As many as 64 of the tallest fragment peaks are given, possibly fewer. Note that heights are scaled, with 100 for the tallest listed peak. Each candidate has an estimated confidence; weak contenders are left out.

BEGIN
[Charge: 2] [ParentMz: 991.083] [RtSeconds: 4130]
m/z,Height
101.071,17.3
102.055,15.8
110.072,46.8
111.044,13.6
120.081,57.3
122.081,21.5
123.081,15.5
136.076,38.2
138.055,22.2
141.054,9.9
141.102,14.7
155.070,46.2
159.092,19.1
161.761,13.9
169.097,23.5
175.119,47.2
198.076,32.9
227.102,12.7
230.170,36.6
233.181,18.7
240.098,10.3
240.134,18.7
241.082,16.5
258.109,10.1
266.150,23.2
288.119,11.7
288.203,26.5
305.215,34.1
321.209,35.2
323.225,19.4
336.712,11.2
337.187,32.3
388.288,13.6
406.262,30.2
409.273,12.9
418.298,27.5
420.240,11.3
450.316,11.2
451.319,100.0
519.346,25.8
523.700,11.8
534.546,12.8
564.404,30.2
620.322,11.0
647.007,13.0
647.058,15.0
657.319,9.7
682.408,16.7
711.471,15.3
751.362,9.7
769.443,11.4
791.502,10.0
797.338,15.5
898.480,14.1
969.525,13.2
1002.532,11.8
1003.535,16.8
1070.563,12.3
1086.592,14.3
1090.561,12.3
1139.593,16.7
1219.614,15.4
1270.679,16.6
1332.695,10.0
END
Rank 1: [TMTpro]-TLYSEATSLFIK[TMTpro]
Match probability: 99%
Modifications: a TMTpro tag on the N-terminus and a TMTpro tag on K12
Calculated monoisotopic mass: 1980.1429 Da
Bond coverage: 10 of 11
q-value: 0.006
From protein: Acyl-coenzyme A thioesterase THEM4 (THEM4, Q5T1C6)
Organism: Homo sapiens
Identified fragments: imm(E) (102.06), imm(F) (120.08), imm(Y) (136.08), SEA internal (288.12), whole tag (305.22), b1 (406.26), y1 (451.32), b2 (519.35), y2 (564.40), b3 (682.41), y3 (711.47), b4 (769.44), b5 (898.48), b6 (969.53), b7 (1070.56), b8-H2O (1139.59), b9 (1270.68)

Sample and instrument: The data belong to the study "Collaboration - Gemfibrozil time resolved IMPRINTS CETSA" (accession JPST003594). The biological source of the sample is Homo sapiens. PC3 cells treated with gemfibrozil or DMSO, heat-challenged at several temperatures, soluble proteins digested, TMT16 labelled and pooled per temperature, fractionated offline, analysed on a Q Exactive. Experimental condition: strain: PC3; fraction: 18. The digesting enzyme was trypsin. Run on Q Exactive, fragmented with HCD.